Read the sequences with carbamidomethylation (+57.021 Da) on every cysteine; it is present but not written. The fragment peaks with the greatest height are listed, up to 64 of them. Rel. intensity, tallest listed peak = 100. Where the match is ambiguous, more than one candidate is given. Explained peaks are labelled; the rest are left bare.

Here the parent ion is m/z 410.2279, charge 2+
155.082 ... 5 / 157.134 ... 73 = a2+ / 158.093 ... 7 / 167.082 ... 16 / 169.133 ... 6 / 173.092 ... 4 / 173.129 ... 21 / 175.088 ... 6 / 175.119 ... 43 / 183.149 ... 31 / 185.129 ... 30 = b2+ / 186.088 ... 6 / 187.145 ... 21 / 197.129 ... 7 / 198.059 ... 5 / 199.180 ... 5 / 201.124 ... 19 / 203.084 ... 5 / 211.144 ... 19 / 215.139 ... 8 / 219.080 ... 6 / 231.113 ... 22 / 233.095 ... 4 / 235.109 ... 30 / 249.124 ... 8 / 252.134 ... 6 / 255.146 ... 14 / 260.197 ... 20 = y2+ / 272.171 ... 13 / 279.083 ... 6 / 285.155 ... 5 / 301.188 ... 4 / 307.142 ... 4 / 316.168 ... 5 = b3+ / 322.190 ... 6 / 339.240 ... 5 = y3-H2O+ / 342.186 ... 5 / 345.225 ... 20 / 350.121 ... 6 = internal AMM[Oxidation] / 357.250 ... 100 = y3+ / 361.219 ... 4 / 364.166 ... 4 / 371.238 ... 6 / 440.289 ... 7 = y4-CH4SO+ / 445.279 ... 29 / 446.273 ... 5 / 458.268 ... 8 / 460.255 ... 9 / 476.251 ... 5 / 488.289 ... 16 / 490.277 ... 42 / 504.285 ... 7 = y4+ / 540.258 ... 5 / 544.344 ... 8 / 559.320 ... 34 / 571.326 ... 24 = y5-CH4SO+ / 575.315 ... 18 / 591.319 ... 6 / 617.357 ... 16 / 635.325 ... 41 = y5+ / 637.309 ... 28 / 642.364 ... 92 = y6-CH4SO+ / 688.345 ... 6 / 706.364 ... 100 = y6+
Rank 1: IAMM[Oxidation]PIK (70%); or IAM[Oxidation]MPIK (25%)
Same sequence; the site is what is uncertain.
Neutral mass: 818.441 Da

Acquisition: Enzyme: trypsin. MS instrument: Q Exactive.